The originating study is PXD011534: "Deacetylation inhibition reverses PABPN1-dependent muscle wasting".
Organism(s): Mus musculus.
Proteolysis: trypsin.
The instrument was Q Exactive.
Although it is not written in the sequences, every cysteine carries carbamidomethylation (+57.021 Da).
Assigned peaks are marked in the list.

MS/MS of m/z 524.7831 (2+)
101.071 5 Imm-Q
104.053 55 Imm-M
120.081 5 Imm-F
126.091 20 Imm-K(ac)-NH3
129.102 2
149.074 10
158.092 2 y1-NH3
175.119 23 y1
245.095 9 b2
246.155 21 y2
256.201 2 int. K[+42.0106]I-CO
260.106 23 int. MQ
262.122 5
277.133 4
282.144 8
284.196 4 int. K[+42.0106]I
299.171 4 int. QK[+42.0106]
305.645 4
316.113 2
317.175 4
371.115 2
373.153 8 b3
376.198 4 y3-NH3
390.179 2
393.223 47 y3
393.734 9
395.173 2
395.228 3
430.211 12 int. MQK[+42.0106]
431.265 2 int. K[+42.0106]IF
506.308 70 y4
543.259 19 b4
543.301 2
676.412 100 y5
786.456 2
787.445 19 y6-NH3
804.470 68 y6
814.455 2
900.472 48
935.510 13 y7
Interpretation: [+42.0106]-AMQK[+42.0106]IFAR
Reliability: 99%
Chemical formula: C47H77N13O12S
Mass error: -1.8 ppm
Share of listed intensity explained: 83%
Bond coverage: 7 of 7
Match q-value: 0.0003
Protein match: Beta-enolase (Eno3, P21550)
Protein positions: 2-9
Species: Mus musculus
Measured neutral mass: 1047.552 Da